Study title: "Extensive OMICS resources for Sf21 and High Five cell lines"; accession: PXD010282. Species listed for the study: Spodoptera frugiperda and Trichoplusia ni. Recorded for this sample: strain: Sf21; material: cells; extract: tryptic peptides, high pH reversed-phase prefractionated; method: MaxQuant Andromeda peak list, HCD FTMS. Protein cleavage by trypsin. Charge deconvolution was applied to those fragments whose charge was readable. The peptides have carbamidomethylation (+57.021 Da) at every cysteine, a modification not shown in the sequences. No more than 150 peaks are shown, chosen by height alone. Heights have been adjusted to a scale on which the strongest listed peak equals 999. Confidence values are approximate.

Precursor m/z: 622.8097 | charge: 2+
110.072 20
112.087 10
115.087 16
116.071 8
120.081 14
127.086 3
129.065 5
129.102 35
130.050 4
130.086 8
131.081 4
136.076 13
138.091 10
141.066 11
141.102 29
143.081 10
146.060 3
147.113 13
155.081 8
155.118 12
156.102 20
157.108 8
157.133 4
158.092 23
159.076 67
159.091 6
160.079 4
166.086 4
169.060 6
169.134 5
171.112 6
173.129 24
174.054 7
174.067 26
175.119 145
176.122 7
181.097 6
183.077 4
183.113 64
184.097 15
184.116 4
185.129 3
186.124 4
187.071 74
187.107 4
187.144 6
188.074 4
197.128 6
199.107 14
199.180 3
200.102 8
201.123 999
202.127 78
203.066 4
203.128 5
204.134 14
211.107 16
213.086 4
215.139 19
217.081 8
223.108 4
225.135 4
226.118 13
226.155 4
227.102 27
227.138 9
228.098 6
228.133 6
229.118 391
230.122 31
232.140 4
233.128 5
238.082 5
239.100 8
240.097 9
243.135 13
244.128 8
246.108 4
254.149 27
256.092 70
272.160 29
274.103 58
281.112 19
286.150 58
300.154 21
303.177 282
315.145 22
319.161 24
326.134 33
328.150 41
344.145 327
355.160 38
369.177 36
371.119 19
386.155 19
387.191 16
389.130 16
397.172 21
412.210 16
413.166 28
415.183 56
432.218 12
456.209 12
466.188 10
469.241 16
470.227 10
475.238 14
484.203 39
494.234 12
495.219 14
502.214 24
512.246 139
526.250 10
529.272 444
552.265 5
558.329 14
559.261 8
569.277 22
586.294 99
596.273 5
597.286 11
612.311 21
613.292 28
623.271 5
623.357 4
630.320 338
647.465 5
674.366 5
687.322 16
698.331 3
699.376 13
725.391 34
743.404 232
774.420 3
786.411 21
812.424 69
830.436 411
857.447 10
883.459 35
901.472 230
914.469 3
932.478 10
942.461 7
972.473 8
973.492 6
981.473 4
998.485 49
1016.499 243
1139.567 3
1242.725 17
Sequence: DLDASLTPEQR - secure, 99%
Share of listed intensity explained: 82% | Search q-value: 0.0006 | Measured neutral mass: 1243.605 Da | Order not shown by the fragments: D1-L2
Identified fragments: 112.087 = imm R-NH3, 131.081 = internal AS-CO, 141.066 = internal AS-H2O, 157.108 = y1-H2O+, 158.092 = y1-NH3+, 159.076 = internal AS, 160.079 = internal AS M+1, 171.112 = internal TP-CO, 175.119 = y1+, 176.122 = y1+ M+1, 181.097 = internal TP-H2O, 187.071 = internal DA, 187.144 = internal LT-CO, 188.074 = internal DA M+1, 197.128 = internal LT-H2O, 199.107 = internal TP, 201.123 = a2+, 202.127 = a2+ M+1, 203.128 = a2+ M+2, 211.107 = b2-H2O+, 215.139 = internal LT, 227.102 = internal PE, 229.118 = b2+, 230.122 = b2+ M+1, 254.149 = internal ASL-H2O, 256.092 = internal DAS-H2O, 272.160 = internal ASL, 274.103 = internal DAS, 286.150 = y2-NH3+, 300.154 = internal LDA, 303.177 = y2+, 326.134 = b3-H2O+, 328.150 = internal TPE, 344.145 = b3+, 355.160 = internal PEQ, 397.172 = b4-H2O+, 415.183 = b4+, 432.218 = y3+, 456.209 = internal TPEQ, 484.203 = b5-H2O+, 502.214 = b5+, 512.246 = y4-NH3+, 529.272 = y4+, 597.286 = b6-H2O+, 612.311 = y5-H2O+, 613.292 = y5-NH3+, 630.320 = y5+, 698.331 = b7-H2O+, 725.391 = y6-H2O+, 743.404 = y6+, 812.424 = y7-H2O+, 830.436 = y7+, 883.459 = y8-H2O+, 901.472 = y8+, 998.485 = y9-H2O+, 1016.499 = y9+